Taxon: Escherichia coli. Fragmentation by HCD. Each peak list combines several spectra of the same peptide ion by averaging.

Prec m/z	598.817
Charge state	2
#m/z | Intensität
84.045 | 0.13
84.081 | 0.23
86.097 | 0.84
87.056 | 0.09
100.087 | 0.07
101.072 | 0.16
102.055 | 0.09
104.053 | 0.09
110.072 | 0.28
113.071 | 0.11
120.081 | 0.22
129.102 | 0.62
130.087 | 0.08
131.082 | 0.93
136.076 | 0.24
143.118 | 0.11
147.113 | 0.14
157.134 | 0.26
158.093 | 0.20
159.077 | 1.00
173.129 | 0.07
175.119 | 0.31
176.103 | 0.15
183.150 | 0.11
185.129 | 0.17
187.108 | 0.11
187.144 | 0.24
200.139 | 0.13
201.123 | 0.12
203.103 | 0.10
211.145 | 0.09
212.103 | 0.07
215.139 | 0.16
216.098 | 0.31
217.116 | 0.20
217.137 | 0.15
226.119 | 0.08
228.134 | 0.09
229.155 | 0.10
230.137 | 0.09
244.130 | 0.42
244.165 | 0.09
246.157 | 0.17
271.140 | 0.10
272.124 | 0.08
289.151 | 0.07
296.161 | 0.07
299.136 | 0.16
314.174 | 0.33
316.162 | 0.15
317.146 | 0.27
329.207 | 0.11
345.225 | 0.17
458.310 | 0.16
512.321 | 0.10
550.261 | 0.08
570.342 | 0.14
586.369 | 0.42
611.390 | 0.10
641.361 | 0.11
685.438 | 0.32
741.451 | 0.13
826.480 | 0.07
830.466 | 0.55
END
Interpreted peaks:
y1 +R 175.119
y2 +A 246.157
y3 +V 345.225
y4 +I 458.310
y5 +Q 586.369
y6 +V 685.438
b2 +SA 159.077
b3 +G 216.098
b4 +T 317.146
y1-NH3 158.093
b4-H2O 299.136
a2 131.082
a4 289.151
int. VQ-CO 200.139
int. VQ 228.134
Q-NH3 immonium 84.045
L/I immonium 86.097
Q immonium 101.072
Y immonium 136.076
Rank 1: SAGTY(+31.99)VQIVAR, 99%
Formula: C51H85N15O18; Share of listed intensity explained: 46%; Backbone bonds with an ion: 9 of 10; Protein's organism: Escherichia coli; Stretches of unproven order: S1-A2